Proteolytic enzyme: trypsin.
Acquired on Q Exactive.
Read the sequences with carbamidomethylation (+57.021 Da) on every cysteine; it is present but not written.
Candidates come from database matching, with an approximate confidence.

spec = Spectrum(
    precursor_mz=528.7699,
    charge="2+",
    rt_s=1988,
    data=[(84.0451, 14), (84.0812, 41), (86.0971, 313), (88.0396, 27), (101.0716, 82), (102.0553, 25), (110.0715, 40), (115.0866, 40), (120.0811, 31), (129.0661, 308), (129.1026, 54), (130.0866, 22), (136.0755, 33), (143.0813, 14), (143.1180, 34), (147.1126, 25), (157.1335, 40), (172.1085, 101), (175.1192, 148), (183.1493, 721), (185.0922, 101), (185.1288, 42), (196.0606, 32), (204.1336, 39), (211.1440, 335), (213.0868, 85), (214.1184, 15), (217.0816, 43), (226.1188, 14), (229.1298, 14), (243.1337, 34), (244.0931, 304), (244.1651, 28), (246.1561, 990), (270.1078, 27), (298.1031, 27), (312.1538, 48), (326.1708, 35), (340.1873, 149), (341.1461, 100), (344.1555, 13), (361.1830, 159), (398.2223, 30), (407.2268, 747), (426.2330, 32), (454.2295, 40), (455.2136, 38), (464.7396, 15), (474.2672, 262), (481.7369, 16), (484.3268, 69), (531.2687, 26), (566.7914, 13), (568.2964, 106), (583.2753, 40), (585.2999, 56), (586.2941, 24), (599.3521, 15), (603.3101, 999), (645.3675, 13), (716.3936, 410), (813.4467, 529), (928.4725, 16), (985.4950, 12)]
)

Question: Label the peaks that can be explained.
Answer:
| m/z | ion |
|---|---|
| 175.1192 | y1 |
| 246.1561 | y2 |
| 361.1830 | y3 |
| 474.2672 | y4 |
| 603.3101 | y5 |
| 716.3936 | y6 |
| 813.4467 | y7 |
| 407.2268 | y7^2+ |
| 928.4725 | y8 |
| 464.7396 | y8^2+ |
| 985.4950 | y9 |
| 129.0661 | b2 |
| 244.0931 | b3 |
| 341.1461 | b4 |
| 454.2295 | b5 |
| 583.2753 | b6 |
| 229.1298 | y2-NH3 |
| 344.1555 | y3-NH3 |
| 585.2999 | y5-H2O |
| 398.2223 | y7-H2O^2+ |
| 101.0716 | a2 |
| 426.2330 | a5 |
| 183.1493 | int(PI-CO) |
| 185.0922 | int(DP-CO) |
| 211.1440 | int(PI) |
| 213.0868 | int(DP) |
| 243.1337 | int(IE) |
| 270.1078 | int(GDP) |
| 326.1708 | int(DPI) |
| 340.1873 | int(PIE) |
| 455.2136 | int(DPIE) |
| 568.2964 | int(PIEID) |
| 84.0451 | immonium E-H2O |
| 86.0971 | immonium L/I |
| 88.0396 | immonium D |
| 102.0553 | immonium E |

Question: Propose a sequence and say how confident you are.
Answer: AGDPIEIDAR
Estimated confidence: firm, 99%